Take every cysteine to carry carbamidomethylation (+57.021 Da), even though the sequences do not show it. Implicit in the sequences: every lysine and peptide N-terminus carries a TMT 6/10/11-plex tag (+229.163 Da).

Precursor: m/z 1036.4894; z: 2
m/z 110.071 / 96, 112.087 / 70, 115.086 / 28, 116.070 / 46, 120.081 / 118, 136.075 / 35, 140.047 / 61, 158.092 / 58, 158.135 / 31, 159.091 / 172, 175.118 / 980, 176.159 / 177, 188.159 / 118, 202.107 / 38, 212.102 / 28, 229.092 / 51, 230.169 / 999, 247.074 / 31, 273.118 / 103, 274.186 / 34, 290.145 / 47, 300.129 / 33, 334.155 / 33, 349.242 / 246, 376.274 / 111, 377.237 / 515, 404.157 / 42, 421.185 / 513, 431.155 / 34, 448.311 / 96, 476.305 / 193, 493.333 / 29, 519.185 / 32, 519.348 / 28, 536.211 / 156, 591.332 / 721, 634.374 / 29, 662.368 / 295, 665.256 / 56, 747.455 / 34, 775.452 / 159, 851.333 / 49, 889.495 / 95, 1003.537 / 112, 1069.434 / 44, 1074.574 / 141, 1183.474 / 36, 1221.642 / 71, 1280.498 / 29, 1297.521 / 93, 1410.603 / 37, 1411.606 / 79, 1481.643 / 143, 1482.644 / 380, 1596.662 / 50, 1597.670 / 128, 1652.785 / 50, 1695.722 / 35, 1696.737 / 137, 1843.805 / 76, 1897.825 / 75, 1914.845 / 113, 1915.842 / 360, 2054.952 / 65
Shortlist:
1. FVDAINNAFWEDMDR, probability 0.99
PTMs: only the fixed ones; Elemental formula: C90[13C]4H135N22[15N]O28S; Share of listed intensity explained: 74%; Cleavages seen: 14 of 14; Protein: Ubiquinone biosynthesis monooxygenase COQ6, mitochondrial (NEMVEDRAFT_v1g182839, A7RWT5); Residues: 294-308; Species: Nematostella vectensis; Precursor neutral mass: 2070.964 Da; Order not shown by the fragments: none
Marked peaks: 175.118 y1 +R; 290.145 y2 +D; 421.185 y3 +M; 536.211 y4 +D; 665.256 y5 +E; 851.333 y6 +W; 1069.434 y8 +AF; 1183.474 y9 +N; 1297.521 y10 +N; 1410.603 y11 +I; 1481.643 y12 +A; 1596.662 y13 +D; 377.237 b1 +F; 476.305 b2 +V; 591.332 b3 +D; 662.368 b4 +A; 775.452 b5 +I; 889.495 b6 +N; 1003.537 b7 +N; 1074.574 b8 +A; 1221.642 b9 +F; 158.092 y1-17; 273.118 y2-17; 404.157 y3-17; 519.185 y4-17; 1280.498 y10-17; 349.242 a1; 448.311 a2; 634.374 a4; 747.455 a5; 229.092 int NN; 247.074 int DM; 300.129 int NNA; 334.155 int FW; 431.155 int WED; 112.087 Imm-R-17; 120.081 Imm-F; 159.091 Imm-W; 230.169 whole tag

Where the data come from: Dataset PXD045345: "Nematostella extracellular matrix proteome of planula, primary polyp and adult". The sample analysed here came from Nematostella vectensis. Conditions of this sample: material: decellularized mesoglea (extracellular matrix). Digestion of the proteins employed trypsin. Instrument of acquisition: Q Exactive.